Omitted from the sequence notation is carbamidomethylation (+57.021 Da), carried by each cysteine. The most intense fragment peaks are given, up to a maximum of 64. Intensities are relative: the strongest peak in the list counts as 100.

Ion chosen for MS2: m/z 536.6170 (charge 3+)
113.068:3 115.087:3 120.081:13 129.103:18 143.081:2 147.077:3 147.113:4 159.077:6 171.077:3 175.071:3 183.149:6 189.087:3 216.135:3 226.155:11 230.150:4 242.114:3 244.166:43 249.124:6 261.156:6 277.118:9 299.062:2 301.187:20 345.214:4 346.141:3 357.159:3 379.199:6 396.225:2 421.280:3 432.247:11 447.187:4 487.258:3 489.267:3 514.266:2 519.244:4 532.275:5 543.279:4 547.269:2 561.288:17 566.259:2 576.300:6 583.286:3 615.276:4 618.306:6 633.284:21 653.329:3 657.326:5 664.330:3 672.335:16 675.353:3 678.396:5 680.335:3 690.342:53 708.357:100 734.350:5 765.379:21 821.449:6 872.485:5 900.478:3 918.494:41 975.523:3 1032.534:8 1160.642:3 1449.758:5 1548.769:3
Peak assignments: y1+ +K at 147.113, y2+ +P at 244.166, y3+ +T at 345.214, y4+ +S at 432.247, y5+ +E at 561.288, y6+ +F at 708.357, y7+ +L at 821.449, y8+ +P at 918.494, y9+ +N at 1032.534, y10+ +K at 1160.642, y13+ +TST at 1449.758, b2+ +AS at 159.077, b6+ at 576.300, b7+ +N at 690.342, b9+ +PL at 900.478, y1-H2O+ at 129.103, y2-H2O+ at 226.155, y5-H2O+ at 543.279, b3-H2O+ at 242.114, b7-H2O+ at 672.335, a9+ at 872.485, internal ST-H2O at 171.077, internal ST at 189.087, internal TK at 230.150, internal FE-CO at 249.124, internal FE at 277.118, internal PLFE at 487.258, imm. F at 120.081
Sequence: ASTSTKNPLFESTPK 90%
Modifications: none; Elemental formula: C70H114N18O25; Species: Candida albicans; Residues the ladder does not order: A1-S2, T3-T5

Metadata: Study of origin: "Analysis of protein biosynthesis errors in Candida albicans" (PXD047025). This sample is of Candida albicans origin. Glass-bead lysis, then 12% SDS-PAGE with 8 gel fractions per lane and in-gel tryptic digestion. C18 nanoLC with a 92 min gradient on a Q Exactive, DDA top-10 HCD. Reinjections used exclusion lists of the most abundant peptides. Recorded for this sample: strain: T0; genotype: wild type; material: cells; medium: YPD; time: exponential phase (OD 1.0-1.5). The sample was digested using trypsin. The peptides were measured on Q Exactive.